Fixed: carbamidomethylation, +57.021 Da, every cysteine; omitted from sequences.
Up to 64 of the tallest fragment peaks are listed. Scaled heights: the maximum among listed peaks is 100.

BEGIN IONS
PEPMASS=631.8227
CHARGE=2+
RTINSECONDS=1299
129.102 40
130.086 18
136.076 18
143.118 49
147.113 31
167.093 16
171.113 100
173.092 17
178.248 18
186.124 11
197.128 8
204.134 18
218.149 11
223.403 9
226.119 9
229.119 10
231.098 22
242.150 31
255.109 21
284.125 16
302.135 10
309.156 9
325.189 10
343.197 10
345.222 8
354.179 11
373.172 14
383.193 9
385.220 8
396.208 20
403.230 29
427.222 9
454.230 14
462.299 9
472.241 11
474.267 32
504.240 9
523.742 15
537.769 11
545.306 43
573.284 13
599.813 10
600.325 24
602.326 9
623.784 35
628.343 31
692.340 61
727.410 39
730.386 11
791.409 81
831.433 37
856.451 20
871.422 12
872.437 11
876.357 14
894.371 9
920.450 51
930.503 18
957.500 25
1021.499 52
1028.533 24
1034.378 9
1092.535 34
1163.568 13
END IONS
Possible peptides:
- VAATEVM[Oxidation]AAGQAK	near certain
PTMs: oxidation on M7; Calculated monoisotopic mass: 1261.6336 Da; Mass error: -2.2 ppm; Matched intensity: 71%; Backbone bonds with an ion: 11 of 12; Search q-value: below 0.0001; Measured neutral mass: 1261.631 Da
Peak labels:
ion	m/z
y1-H2O	129.102
y1-NH3	130.086
a2	143.118
y1	147.113
b2	171.113
int. AT	173.092
y2	218.149
int. EV	229.119
int. TE	231.098
b3	242.150
int. ATE-H2O	284.125
int. ATE	302.135
b4-H2O	325.189
b4	343.197
int. AATE	373.172
y4-H2O	385.220
y8²⁺	396.208
y4	403.230
b5-H2O	454.230
b5	472.241
y5	474.267
y11-H2O²⁺	537.769
y6	545.306
y12-H2O²⁺	573.284
y7-CH4SO	628.343
y7	692.340
y8-CH4SO	727.410
y8	791.409
y9-CH4SO	856.451
y9	920.450
y10-CH4SO	957.500
y10	1021.499
y11-CH4SO	1028.533
y11	1092.535
y12	1163.568

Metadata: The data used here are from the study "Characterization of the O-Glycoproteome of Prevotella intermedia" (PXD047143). Species sampled: Prevotella intermedia ATCC 25611 = DSM 20706. Sample details: strain: ATCC 25611. The peptides result from digestion with trypsin. The instrument in this experiment was Orbitrap Fusion Lumos.